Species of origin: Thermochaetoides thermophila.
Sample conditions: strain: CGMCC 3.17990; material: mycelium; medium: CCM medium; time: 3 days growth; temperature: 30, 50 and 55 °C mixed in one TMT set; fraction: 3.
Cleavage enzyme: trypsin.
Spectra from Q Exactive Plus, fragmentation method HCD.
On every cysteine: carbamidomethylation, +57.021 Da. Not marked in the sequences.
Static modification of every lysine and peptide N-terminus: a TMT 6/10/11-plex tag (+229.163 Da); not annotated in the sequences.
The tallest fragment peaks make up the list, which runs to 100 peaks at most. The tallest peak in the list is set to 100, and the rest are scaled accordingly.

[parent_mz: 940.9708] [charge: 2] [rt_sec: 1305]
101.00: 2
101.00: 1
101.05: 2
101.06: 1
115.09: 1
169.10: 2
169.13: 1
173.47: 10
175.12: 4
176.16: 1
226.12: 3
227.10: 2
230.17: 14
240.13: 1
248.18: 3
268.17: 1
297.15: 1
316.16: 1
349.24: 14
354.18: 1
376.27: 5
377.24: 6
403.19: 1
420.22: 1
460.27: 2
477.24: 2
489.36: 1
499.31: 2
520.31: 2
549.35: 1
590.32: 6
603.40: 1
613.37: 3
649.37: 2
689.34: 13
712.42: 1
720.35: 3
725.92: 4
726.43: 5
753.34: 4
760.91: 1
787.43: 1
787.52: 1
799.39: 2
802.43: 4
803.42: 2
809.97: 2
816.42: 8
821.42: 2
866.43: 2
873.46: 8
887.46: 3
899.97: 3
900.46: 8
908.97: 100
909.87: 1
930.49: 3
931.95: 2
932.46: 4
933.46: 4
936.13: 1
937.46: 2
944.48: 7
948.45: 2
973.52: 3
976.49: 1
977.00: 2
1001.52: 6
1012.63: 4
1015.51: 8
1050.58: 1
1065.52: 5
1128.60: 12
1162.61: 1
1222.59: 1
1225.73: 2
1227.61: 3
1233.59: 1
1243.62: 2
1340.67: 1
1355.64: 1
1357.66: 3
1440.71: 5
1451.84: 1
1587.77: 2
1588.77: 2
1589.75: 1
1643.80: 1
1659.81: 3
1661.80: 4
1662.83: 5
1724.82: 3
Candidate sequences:
#1 FM(+15.99)NDIAGAPELGSTGR | 0.99
Modified residues: oxidation on M2 | Formula: C77[13C]4H130N21[15N]O27S | Monoisotopic mass: 1879.9301 Da | Precursor error: -1.6 ppm | Intensity explained: 66% | Bond coverage: 12 of 15 | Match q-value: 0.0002 | Species: Chaetomium thermophilum | Neutral mass: 1879.927 Da | Order taken from the database: P9-E10, S13-G15
Peaks accounted for: precursor-CH4SO(2+) = 908.97, a1 = 349.24, tag ion = 230.17, b4-CH4SO = 689.34, y12 = 1128.60, y8 = 816.42, y11 = 1015.51, b6-CH4SO = 873.46, y10 = 944.48, b8-CH4SO = 1001.52, y6 = 590.32, b1 = 377.24, b8 = 1065.52, y15-CH4SO = 1440.71, b4 = 753.34, b5-CH4SO = 802.43, y1 = 175.12, precursor-NH3(2+) = 932.46, b10-CH4SO = 1227.61, y9 = 887.46, b7-CH4SO = 930.49, internal GAP = 226.12, y14 = 1357.66, b2-CH4SO = 460.27, b6 = 937.46, y13 = 1243.62, b5 = 866.43, y8-NH3 = 799.39, y5 = 477.24, internal AGAP = 297.15, y4-NH3 = 403.19, y3-NH3 = 316.16, y4 = 420.22